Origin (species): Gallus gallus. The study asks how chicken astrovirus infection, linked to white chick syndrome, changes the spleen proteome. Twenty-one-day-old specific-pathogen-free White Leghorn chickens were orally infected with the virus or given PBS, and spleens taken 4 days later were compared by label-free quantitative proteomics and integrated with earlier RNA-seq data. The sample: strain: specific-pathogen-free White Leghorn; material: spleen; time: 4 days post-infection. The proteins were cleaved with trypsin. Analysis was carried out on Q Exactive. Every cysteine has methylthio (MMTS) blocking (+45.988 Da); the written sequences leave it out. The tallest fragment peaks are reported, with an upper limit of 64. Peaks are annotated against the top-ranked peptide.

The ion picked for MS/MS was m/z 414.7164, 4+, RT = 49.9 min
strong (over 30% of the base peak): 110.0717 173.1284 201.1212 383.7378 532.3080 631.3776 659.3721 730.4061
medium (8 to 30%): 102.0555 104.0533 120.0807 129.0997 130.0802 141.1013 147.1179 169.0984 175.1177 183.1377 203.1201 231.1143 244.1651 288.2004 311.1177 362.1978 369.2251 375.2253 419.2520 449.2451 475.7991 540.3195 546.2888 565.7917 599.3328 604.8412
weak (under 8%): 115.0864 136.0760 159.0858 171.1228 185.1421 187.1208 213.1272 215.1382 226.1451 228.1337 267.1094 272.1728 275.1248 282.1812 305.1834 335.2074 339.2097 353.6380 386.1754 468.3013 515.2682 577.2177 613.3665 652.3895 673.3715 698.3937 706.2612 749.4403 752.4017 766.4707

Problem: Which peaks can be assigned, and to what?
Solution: 175.1177 = y1 +R, 272.1728 = y2 +P, 335.2074 = y5²⁺ +LQR, 766.4707 = y6 +P, 383.7378 = y6²⁺, 419.2520 = y7²⁺ +A, 475.7991 = y8²⁺ +L, 540.3195 = y9²⁺ +E, 604.8412 = y10²⁺ +E, 673.3715 = y11²⁺ +H, 449.2451 = y11³⁺, 311.1177 = b2 +[Acetyl]-MH, 577.2177 = b4 +HE, 706.2612 = b5 +E, 353.6380 = b5²⁺, 652.3895 = y5-NH3, 749.4403 = y6-NH3, 375.2253 = y6-NH3²⁺, 282.1812 = int(LAP), 102.0555 = imm(E), 104.0533 = imm(M), 110.0717 = imm(H)

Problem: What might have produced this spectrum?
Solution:
- [Acetyl]-MHHEELAPLQRPR (prob. 99%)